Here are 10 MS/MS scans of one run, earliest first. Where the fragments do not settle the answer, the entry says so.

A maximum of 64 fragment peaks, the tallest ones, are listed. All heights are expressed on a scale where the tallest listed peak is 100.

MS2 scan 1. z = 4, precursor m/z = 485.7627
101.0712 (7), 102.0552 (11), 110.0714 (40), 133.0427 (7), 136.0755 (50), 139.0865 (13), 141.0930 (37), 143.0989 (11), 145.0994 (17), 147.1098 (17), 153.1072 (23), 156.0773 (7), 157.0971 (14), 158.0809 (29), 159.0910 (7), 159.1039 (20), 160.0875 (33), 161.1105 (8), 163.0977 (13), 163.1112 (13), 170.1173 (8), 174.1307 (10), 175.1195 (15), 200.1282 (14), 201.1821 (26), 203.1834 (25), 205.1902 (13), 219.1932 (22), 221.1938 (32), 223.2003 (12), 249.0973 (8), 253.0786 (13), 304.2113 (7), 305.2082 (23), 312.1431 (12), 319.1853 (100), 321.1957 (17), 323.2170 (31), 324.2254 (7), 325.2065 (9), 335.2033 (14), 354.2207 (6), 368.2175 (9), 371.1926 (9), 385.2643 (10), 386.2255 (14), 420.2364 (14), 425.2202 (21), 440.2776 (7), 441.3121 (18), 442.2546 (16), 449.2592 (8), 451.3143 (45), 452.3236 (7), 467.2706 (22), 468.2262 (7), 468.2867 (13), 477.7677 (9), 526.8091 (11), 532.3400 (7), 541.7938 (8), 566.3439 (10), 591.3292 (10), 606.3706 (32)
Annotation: 451.31: y1 +K[+304.2054]; 566.34: y2 +N[+0.9840]; 532.34: b2 +[+304.2054]-NL; 335.20: b3++ +H; 449.26: b5++ +ID; 477.77: b6++ +G; 541.79: b7++ +Q; 101.07: immonium Q; 102.06: immonium E; 110.07: immonium H; 136.08: immonium Y
Interpretation: [+304.2054]-NLHIDGQYEN[+0.9840]K[+304.2054]
P(correct): 0.30
Other candidates: anything else - 0.70

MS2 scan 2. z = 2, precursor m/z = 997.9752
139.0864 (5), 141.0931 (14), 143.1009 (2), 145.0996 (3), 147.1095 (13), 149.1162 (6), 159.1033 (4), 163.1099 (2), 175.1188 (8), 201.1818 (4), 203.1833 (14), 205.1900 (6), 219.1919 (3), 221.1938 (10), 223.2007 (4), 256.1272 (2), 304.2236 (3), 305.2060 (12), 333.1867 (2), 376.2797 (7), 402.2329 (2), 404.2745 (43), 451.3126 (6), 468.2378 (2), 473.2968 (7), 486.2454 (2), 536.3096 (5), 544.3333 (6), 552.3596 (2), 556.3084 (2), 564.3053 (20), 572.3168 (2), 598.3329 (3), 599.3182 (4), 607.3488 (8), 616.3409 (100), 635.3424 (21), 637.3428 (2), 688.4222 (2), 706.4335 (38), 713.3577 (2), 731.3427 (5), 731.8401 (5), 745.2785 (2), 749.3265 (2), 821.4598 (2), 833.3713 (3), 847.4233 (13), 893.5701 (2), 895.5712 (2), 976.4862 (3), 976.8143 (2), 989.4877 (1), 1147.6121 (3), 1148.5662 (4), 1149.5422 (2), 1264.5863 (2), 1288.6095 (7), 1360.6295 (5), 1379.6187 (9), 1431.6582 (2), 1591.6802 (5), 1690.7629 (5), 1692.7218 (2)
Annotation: 175.12: y1 +R; 616.34: y6; 1360.63: y13; 1431.66: y14 +A; 1591.68: y15 +C[+57.0215]; 404.27: b1 +[+304.2054]-V; 564.31: b2 +C[+57.0215]; 635.34: b3 +A; 847.42: b5 +PD; 1264.59: b9; 1379.62: b10 +D; 598.33: y6-H2O; 599.32: y6-NH3; 713.36: y7-H2O; 486.25: y10-NH3++; 376.28: a1; 536.31: a2; 607.35: a3; 989.49: precursor-NH3++; 256.13: internal PGT
Interpretation: [+304.2054]-VC[+57.0215]APDC[+57.0215]TGVDPGTSVR
P(correct): 0.80
Other candidates: anything else - 0.20

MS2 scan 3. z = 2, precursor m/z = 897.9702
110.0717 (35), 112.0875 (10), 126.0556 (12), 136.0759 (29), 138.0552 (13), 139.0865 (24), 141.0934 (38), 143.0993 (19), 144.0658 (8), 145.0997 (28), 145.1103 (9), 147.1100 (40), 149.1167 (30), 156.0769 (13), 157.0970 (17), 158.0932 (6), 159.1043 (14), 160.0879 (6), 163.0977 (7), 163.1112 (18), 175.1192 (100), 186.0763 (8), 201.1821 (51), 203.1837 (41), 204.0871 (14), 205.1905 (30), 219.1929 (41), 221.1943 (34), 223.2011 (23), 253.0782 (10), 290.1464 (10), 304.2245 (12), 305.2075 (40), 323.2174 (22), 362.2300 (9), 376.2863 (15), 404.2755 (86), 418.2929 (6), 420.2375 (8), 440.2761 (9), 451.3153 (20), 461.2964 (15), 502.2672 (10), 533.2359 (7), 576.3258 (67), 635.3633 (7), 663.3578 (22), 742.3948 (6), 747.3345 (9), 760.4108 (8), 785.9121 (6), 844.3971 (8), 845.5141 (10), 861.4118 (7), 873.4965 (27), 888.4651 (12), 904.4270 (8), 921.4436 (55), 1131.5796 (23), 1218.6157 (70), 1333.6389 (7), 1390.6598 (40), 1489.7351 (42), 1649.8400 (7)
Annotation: 175.12: y1 +R; 290.15: y2 +D; 921.44: y9; 1131.58: y11 +PI; 1218.62: y12 +S; 1333.64: y13 +D; 1390.66: y14 +G; 404.28: b1 +[+304.2054]-V; 461.30: b2 +G; 576.33: b3 +D; 663.36: b4 +S; 760.41: b5 +P; 873.50: b6 +I; 158.09: y1-NH3; 904.43: y9-NH3; 742.39: b5-H2O; 376.29: a1; 635.36: a4; 888.47: precursor-H2O++; 533.24: internal PGSGAY; 112.09: immonium R-NH3; 136.08: immonium Y
Interpretation: [+304.2054]-VGDSPIPGSGAYVDR selected as M+1
P(correct): 0.99
Formula: C71[13C]7H124N21[15N]O26

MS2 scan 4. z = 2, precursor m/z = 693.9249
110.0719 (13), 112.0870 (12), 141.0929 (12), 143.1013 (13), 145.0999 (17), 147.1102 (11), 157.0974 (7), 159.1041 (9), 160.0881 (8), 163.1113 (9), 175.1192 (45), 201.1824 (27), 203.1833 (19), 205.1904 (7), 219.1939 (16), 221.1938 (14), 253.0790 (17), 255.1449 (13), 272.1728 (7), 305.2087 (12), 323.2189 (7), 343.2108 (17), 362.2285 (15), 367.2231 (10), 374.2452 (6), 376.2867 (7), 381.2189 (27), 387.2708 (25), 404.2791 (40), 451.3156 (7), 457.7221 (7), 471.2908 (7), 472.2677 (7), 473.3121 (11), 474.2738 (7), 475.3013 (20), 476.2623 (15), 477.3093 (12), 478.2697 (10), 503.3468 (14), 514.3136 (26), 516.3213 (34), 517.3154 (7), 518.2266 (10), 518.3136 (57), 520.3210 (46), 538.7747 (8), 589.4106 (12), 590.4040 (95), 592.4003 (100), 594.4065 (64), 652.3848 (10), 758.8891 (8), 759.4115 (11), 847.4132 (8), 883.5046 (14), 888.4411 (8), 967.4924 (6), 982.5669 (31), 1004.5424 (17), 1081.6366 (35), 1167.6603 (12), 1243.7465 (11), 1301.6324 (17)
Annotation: 175.12: y1 +R; 272.17: y2 +P; 343.21: y3 +A; 883.50: y8; 982.57: y9 +V; 404.28: b1 +[+304.2054]-V; 503.35: b2 +V; 255.14: y2-NH3; 376.29: a1; 112.09: immonium R-NH3
Interpretation: [+304.2054]-VVIQGIEAPR selected as M+1
P(correct): 0.99
Formula: C55[13C]7H108N17[15N]O17

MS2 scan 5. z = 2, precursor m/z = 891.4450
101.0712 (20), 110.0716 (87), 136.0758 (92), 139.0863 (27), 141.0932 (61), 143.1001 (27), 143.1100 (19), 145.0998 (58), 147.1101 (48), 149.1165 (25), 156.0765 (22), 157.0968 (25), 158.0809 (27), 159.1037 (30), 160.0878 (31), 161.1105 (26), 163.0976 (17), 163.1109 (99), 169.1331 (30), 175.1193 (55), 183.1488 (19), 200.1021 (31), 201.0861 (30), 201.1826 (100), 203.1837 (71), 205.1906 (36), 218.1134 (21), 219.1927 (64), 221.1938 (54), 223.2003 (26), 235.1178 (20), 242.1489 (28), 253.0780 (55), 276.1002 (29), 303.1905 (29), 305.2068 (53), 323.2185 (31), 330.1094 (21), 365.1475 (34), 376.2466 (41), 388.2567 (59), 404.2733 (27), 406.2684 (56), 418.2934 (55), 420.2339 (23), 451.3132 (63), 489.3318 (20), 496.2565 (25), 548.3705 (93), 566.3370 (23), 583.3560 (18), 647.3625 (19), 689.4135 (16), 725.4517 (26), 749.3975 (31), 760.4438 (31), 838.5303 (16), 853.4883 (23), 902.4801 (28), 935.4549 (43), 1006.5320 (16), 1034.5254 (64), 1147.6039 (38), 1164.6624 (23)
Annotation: 218.11: y2 +QA; 365.15: y3 +M[+15.9949]; 749.40: b4; 935.45: b6 +EG; 1034.53: b7 +V; 1147.60: b8 +L; 200.10: y2-H2O; 201.09: y2-NH3; 1006.53: a7; 101.07: immonium Q
Interpretation: [+304.2054]-SLEDEGVLQAAM[+15.9949]QA
P(correct): 0.70
Other candidates: anything else - 0.30

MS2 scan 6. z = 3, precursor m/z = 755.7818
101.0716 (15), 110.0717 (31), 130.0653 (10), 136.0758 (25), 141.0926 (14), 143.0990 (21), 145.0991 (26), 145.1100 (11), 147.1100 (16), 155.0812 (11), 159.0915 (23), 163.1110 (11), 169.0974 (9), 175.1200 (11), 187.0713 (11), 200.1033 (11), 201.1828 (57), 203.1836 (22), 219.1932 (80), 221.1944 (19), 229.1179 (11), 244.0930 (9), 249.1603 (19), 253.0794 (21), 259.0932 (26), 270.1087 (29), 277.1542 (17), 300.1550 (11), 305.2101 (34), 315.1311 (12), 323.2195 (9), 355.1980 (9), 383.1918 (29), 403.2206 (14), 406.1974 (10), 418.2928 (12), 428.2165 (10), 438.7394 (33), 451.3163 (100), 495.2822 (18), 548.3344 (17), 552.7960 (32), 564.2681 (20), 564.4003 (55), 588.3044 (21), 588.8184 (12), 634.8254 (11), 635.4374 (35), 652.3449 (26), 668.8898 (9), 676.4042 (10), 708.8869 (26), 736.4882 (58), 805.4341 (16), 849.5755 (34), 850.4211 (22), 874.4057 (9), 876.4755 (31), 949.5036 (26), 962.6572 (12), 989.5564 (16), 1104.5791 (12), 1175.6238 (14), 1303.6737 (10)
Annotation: 451.32: y1 +K[+304.2054]; 564.40: y2 +I; 635.44: y3 +A; 736.49: y4 +T; 849.58: y5 +I; 962.66: y6 +L; 548.33: b2 +K[+304.2054]D; 676.40: b3 +Q; 805.43: b4 +E; 403.22: b4++; 876.48: b5 +A; 438.74: b5++; 989.56: b6 +L; 495.28: b6++; 1104.58: b7 +D; 552.80: b7++; 1175.62: b8 +A; 588.30: b8++; 1303.67: b9 +Q; 652.34: b9++; 708.89: b10++ +L; 187.07: internal DA; 200.10: internal AQ; 229.12: internal LD; 244.09: internal DQ; 300.16: internal ALD; 315.13: internal DAQ; 428.22: internal LDAQ; 101.07: immonium Q; 305.21: intact tag
Interpretation: K[+304.2054]DQEALDAQLITAIK[+304.2054]
P(correct): 0.95
Formula: C86[13C]14H173N25[15N]2O31

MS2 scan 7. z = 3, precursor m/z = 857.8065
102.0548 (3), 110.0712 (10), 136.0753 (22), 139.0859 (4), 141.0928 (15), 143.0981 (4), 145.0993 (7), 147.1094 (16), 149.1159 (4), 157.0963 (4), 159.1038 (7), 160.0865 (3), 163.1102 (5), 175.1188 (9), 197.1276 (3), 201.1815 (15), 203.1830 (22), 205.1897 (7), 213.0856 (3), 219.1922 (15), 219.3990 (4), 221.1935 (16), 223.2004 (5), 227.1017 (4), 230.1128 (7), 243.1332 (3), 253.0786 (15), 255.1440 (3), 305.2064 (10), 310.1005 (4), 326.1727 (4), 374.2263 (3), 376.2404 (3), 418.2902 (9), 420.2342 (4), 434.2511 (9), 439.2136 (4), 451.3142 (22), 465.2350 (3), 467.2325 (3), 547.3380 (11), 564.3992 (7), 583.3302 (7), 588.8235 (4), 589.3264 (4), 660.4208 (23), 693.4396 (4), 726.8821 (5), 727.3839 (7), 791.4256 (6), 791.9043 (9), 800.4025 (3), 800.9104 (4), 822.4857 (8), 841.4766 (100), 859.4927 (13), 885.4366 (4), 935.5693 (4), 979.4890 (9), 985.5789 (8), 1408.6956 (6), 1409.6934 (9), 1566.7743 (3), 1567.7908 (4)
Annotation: 451.31: y1 +K[+304.2054]; 564.40: y2 +I; 693.44: y3 +E; 822.49: y4 +E; 935.57: y5 +I; 434.25: b1 +[+304.2054]-E; 547.34: b2 +I; 660.42: b3 +L; 985.58: b6 +PVE; 102.05: immonium E; 136.08: immonium Y
Interpretation: [+304.2054]-EILPVEYGGTN[+0.9840]GTIEEIK[+304.2054]
P(correct): 0.70
Other candidates: [+304.2054]-EILPVEYGGTNGTIEEIK[+304.2054] selected as M+1 - 0.15

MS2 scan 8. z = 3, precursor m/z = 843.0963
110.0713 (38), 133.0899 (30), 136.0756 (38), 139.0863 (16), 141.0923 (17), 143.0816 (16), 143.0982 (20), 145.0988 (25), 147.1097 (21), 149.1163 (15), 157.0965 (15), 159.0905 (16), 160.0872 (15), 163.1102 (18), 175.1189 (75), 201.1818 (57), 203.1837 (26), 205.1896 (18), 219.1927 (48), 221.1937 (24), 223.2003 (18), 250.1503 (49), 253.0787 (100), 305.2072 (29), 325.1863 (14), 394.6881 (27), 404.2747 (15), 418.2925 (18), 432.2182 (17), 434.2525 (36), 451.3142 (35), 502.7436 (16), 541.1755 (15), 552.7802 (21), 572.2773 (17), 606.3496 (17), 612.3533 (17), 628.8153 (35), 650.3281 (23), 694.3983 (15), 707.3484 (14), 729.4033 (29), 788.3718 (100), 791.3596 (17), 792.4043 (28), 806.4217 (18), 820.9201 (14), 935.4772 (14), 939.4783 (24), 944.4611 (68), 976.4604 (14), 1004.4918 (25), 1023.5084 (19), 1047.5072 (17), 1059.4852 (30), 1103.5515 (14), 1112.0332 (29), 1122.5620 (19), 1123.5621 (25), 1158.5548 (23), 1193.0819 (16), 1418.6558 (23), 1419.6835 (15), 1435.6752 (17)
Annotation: 175.12: y1 +R; 432.22: y4 +GAE; 788.37: y7 +PC[+57.0215]V; 394.69: y7++; 944.46: y9 +GV; 1059.49: y10 +D; 1158.55: y11 +V; 939.48: y18++; 1047.51: y20++ +TD; 434.25: b1 +[+304.2054]-E; 650.33: b3 +TD; 707.35: b4 +G; 806.42: b5 +V
Interpretation: [+304.2054]-ETDGVESVIIVDGVPC[+57.0215]VGAER with a sodium ion in place of a proton (+21.982 Da); the site is not settled
P(correct): 0.90

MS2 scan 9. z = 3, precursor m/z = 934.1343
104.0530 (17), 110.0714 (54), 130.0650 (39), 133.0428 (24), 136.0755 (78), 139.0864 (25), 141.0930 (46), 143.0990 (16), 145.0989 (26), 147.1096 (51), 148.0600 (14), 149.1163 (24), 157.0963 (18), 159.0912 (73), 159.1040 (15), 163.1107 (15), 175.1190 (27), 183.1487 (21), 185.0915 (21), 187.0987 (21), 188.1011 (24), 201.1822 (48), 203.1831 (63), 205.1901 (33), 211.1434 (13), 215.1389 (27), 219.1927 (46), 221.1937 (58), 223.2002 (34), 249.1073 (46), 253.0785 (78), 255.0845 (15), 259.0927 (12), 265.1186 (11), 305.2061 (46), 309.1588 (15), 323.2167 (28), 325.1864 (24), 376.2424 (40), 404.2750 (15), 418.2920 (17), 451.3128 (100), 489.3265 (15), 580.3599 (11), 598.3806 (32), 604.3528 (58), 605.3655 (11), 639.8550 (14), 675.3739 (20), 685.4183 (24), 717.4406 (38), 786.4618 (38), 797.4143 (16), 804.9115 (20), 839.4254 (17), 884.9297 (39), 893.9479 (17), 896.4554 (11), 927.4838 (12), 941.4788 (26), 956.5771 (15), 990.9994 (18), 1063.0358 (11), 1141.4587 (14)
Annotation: 148.06: y1 +E; 249.11: y2 +T; 376.24: b1 +[+304.2054]-A; 489.33: b2 +I; 604.35: b3 +D; 717.44: b4 +I; 639.86: b10++; 675.37: b11++ +A; 804.91: b14++ +SGD; 884.93: b15++ +C[+57.0215]; 941.48: b16++ +I; 991.00: b17++ +V; 1063.04: b19++ +SG; 110.07: immonium H; 133.04: immonium C(cam); 159.09: immonium W
Interpretation: [+304.2054]-AIDIPAQGHAASGDC[+57.0215]IVSGWGALTE
P(correct): 0.99
Formula: C114[13C]7H190N33[15N]O40S

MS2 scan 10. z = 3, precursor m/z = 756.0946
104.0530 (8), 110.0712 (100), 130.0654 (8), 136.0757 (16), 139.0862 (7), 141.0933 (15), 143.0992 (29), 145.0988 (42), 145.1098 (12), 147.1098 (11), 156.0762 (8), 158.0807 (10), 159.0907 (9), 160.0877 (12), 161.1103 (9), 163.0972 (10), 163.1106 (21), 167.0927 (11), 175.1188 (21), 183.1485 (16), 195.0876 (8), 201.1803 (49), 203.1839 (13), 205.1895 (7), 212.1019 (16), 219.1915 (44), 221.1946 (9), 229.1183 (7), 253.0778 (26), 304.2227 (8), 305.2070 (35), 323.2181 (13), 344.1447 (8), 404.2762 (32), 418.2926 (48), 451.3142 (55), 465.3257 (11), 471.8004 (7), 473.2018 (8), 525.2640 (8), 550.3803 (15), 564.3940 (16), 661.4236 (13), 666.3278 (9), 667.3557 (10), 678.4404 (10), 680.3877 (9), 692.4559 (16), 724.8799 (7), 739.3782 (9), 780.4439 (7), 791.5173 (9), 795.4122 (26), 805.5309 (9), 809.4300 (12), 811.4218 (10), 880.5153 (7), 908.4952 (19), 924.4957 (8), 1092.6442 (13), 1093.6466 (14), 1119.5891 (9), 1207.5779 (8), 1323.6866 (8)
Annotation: 451.31: y1 +K[+304.2054]; 550.38: y2 +V; 678.44: y3 +Q; 791.52: y4 +I; 404.28: b1 +[+304.2054]-V; 680.39: b3 +FE; 809.43: b4 +E; 661.42: y3-NH3; 110.07: immonium H
Interpretation: [+304.2054]-VFEELPN[+0.9840]FGHIQVK[+304.2054]
P(correct): 0.65
Other candidates: [+304.2054]-VFEELPNFGHIQVK[+304.2054] selected as M+1 - 0.25

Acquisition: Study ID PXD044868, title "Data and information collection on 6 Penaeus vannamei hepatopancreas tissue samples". In terms of species, the sample is from Penaeus vannamei. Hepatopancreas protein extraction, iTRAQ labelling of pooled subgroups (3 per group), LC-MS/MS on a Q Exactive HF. Experimental condition: material: hepatopancreas; treatment: white spot syndrome virus infection; time: 12 h post infection. Proteins were proteolysed with trypsin. MS/MS acquired on Q Exactive HF.